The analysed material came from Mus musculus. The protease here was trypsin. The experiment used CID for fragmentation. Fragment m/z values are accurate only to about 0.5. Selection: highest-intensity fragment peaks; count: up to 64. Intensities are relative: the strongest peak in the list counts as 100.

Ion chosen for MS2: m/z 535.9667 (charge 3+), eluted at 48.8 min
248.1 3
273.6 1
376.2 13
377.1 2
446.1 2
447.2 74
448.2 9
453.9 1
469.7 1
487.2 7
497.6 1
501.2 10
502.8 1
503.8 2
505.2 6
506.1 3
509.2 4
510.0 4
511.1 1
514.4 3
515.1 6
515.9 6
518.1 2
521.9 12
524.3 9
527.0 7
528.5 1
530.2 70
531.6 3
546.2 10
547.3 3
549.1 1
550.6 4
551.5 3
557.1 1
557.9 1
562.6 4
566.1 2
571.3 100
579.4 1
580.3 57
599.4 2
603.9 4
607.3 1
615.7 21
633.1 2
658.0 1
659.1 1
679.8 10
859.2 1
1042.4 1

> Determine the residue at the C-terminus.
That is lysine (K).

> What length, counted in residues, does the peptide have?
Residues: 11.

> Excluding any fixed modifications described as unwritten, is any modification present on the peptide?
Yes. Mods: a TMT 6/10/11-plex tag on the N-terminus and a TMT 6/10/11-plex tag on K11.

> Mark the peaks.
376.2 → y1+
377.1 → y1+ M+1
447.2 → y2+
448.2 → y2+ M+1
487.2 → b7++
521.9 → b8-H2O++
530.2 → prec-H2O+++
546.2 → y3+
547.3 → y3+ M+1
571.3 → b9-H2O++
580.3 → b9++
615.7 → b10++
633.1 → y4+

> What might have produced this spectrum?
(tmt)-GEELSNNSVAK(tmt)
Match confidence: 0.99